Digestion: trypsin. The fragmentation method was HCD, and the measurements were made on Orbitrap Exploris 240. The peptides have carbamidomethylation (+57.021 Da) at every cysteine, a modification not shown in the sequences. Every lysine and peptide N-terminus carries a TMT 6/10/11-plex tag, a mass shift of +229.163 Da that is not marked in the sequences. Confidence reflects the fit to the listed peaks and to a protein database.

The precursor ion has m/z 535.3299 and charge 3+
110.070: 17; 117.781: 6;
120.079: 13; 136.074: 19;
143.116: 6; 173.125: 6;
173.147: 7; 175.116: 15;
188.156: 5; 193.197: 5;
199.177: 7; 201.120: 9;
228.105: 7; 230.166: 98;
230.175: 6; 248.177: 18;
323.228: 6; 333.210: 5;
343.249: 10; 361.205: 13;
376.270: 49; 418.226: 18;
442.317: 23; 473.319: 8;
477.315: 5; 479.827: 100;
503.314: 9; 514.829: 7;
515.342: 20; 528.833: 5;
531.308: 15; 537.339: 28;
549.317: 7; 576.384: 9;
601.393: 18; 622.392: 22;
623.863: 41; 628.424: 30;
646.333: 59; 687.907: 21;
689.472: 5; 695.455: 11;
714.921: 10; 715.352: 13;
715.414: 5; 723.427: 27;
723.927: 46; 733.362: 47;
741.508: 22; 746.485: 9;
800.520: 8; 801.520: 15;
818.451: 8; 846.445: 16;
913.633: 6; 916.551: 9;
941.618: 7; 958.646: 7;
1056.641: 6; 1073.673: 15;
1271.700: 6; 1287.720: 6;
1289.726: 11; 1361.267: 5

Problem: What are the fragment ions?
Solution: 376.270 is y1+ +K; 323.228 is y3++ +LR; 958.646 is y6+ +SIL; 479.827 is y6++; 1073.673 is y7+ +N(+0.98); 537.339 is y7++; 622.392 is y9++ +GI; 361.205 is b1+ +M; 418.226 is b2+ +G; 531.308 is b3+ +I; 646.333 is b4+ +N(+0.98); 733.362 is b5+ +S; 846.445 is b6+ +I; 515.342 is y2-NH3+; 628.424 is y3-NH3+; 741.508 is y4-NH3+; 941.618 is y6-NH3+; 1056.641 is y7-NH3+; 715.352 is b5-H2O+; 333.210 is a1+; 503.314 is a3+; 818.451 is a6+; 173.125 is int SI-CO; 201.120 is int SI; 230.166 is tag ion

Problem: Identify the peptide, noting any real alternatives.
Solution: {"MGIN(+0.98)SILLRK": 0.99}

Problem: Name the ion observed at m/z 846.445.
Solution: m/z: 846.445 | Ion: b6+ | Description: the first 6 residues (MGINSI), charge 1+

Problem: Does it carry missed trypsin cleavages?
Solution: missed=1; after R9.